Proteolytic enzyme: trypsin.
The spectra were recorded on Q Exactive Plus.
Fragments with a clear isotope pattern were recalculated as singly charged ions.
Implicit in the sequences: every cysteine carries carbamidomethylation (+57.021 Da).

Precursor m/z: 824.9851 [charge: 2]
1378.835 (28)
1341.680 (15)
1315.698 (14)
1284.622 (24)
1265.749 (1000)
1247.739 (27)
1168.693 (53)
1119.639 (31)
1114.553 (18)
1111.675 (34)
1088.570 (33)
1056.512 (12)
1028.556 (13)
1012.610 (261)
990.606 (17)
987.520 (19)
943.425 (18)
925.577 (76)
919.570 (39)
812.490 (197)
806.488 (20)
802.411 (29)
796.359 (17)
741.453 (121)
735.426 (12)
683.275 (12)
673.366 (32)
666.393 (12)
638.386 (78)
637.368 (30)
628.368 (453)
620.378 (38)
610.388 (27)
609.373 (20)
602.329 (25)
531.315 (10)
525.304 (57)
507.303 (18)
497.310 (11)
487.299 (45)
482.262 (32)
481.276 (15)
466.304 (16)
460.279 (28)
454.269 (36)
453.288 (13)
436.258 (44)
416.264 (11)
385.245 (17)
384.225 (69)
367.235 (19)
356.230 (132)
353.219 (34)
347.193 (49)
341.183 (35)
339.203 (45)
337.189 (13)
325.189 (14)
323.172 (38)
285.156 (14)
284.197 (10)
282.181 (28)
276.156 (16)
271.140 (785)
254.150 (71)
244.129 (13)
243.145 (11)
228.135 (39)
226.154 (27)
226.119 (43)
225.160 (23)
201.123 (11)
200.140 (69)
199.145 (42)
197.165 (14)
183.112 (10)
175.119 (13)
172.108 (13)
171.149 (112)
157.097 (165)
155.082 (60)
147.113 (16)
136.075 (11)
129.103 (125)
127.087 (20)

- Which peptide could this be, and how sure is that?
  GVNLPGVSIALPALAEK, probability 0.99

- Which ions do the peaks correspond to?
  {"y(1) +K": 147.113, "y(2) +E": 276.156, "y(3) +A": 347.193, "y(4) +L": 460.279, "y(5) +A": 531.315, "y(6) +P": 628.368, "y(7) +L": 741.453, "y(8) +A": 812.490, "y(9) +I": 925.577, "y(10) +S": 1012.610, "y(11) +V": 1111.675, "y(12) +G": 1168.693, "y(13) +P": 1265.749, "y(14) +L": 1378.835, "b(2) +GV": 157.097, "b(3) +N": 271.140, "b(4) +L": 384.225, "b(5) +P": 481.276, "b(7) +GV": 637.368, "y(13)-H2O": 1247.739, "a(2)": 129.103, "a(3)": 243.145, "a(4)": 356.230, "a(7)": 609.373, "int. PG-CO": 127.087, "int. PG": 155.082, "int. SI-H2O": 183.112, "int. NL-CO": 200.140, "int. SI": 201.123, "int. GVS-H2O": 226.119, "int. NL": 228.135, "int. GVS": 244.129, "int. PGV": 254.150, "int. ALP": 282.181, "int. NLP": 325.189, "int. PGVS": 341.183, "int. ALPA": 353.219, "int. LPGV": 367.235, "int. SIAL": 385.245, "int. PGVSI": 454.269, "int. PALAE": 482.262, "int. PGVSIA": 525.304}